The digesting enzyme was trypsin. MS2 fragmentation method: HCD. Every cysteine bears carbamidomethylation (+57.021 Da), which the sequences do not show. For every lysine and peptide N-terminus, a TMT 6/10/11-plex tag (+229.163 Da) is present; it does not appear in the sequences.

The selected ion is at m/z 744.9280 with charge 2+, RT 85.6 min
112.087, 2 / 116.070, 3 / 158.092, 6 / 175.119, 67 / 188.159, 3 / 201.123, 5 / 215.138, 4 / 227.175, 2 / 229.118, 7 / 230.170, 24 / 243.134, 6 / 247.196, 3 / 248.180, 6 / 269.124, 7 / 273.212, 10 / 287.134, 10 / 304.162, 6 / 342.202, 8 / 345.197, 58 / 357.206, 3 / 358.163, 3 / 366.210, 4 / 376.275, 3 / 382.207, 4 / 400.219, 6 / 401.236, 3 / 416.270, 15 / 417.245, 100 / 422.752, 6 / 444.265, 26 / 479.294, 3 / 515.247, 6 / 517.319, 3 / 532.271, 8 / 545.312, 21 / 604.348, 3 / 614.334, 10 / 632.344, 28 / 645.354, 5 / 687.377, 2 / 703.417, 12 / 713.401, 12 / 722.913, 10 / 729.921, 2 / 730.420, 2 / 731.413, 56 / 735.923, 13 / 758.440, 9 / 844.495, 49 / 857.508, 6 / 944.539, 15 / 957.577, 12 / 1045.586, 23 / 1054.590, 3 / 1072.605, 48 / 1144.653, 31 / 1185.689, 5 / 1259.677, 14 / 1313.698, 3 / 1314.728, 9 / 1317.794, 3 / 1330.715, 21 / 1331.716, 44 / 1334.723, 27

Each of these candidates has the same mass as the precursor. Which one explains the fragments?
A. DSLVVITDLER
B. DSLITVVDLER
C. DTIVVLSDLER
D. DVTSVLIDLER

Result: D, DVTSVLIDLER. Matched b and y ions stand at 12 for A, 13 for B, 10 for C and 20 for D.

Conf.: 0.99
Peak assignments:
175.12,y1
304.16,y2
417.25,y3
532.27,y4
645.35,y5
758.44,y6
857.51,y7
944.54,y8
1045.59,y9
1144.65,y10
345.20,b1
444.27,b2
545.31,b3
632.34,b4
731.41,b5
844.50,b6
957.58,b7
1072.61,b8
1185.69,b9
1314.73,b10
158.09,y1-NH3
287.13,y2-NH3
400.22,y3-NH3
515.25,y4-NH3
614.33,b4-H2O
713.40,b5-H2O
1054.59,b8-H2O
416.27,a2
517.32,a3
604.35,a4
703.42,a5
735.92,precursor-H2O++
201.12,VT internal
215.14,LE-CO internal
227.18,LI internal
229.12,ID internal
243.13,LE internal
342.20,LID internal
358.16,DLE internal
401.24,TSVL internal
112.09,imm R-NH3
230.17,tag ion